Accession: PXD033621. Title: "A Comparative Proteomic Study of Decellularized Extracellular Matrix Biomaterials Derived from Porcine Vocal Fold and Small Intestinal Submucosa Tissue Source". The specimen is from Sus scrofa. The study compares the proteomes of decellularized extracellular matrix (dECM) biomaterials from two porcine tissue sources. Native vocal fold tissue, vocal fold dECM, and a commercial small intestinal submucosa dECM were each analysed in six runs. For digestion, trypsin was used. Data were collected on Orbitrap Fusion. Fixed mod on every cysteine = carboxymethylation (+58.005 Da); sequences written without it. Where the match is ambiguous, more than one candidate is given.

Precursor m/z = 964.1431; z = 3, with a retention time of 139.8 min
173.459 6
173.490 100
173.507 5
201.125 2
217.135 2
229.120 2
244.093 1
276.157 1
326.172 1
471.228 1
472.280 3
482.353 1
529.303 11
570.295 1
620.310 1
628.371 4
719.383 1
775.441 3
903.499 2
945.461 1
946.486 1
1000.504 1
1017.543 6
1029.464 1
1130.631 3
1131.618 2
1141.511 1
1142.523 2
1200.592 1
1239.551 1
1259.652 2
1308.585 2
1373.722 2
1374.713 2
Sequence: EVFPFPEVSQDELNEINQFVGPVEK (confidence 0.99)
Share of listed intensity explained: 24% | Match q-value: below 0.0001 | Measured neutral mass: 2889.407 Da | Order taken from the database: E1-V2, F3-F5, P6-L13, N14-E15, P22-V23, E24-K25
What each peak is: 201.13 a2; 229.12 b2; 276.16 y2; 326.17 internal PEV; 471.23 internal PFPE; 472.28 y4; 529.30 y5; 570.30 internal PFPEV; 620.31 b5; 628.37 y6; 775.44 y7; 903.50 y8; 1017.54 y9; 1130.63 y10; 1200.59 y21-H2O^2+; 1373.72 y12